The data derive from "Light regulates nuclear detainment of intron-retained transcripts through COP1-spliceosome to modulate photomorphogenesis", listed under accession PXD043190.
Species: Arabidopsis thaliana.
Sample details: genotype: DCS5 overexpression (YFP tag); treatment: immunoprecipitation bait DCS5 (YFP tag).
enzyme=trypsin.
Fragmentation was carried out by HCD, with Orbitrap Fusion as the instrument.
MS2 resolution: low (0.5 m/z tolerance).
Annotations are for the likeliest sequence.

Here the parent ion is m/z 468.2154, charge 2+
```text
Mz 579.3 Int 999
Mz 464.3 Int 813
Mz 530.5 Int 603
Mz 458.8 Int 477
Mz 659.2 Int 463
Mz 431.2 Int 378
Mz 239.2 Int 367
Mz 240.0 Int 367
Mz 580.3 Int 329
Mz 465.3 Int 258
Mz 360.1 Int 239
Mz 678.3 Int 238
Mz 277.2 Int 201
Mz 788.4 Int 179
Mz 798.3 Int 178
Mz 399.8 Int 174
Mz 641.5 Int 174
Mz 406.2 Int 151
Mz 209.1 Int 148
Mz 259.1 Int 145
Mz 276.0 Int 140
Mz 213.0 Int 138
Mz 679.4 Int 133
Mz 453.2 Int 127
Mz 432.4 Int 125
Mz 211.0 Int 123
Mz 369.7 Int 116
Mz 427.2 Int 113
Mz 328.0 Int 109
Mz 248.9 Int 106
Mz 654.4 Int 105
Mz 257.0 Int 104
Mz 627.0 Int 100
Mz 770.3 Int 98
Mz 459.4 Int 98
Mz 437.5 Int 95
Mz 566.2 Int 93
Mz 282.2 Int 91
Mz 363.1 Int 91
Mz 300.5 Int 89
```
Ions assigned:
  360.1 y3 +QGR
  431.2 y4 +A
  530.5 y5 +V
  659.2 y6 +E
  788.4 y7 +E
  277.2 b2 +M(+15.99)E
  406.2 b3 +E
  259.1 b2-H2O
  458.8 precursor-H2O++
  432.4 y4 isotope
Assignment: M(+15.99)EEVAQGR
Confidence in the match: confident, 99%
Modifications: oxidation on M1
Mass error: -1.7 ppm
Share of listed intensity explained: 33%
Bond coverage: 5 of 7
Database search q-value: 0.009
Measured neutral mass: 934.416 Da
Order taken from the database: Q6-R8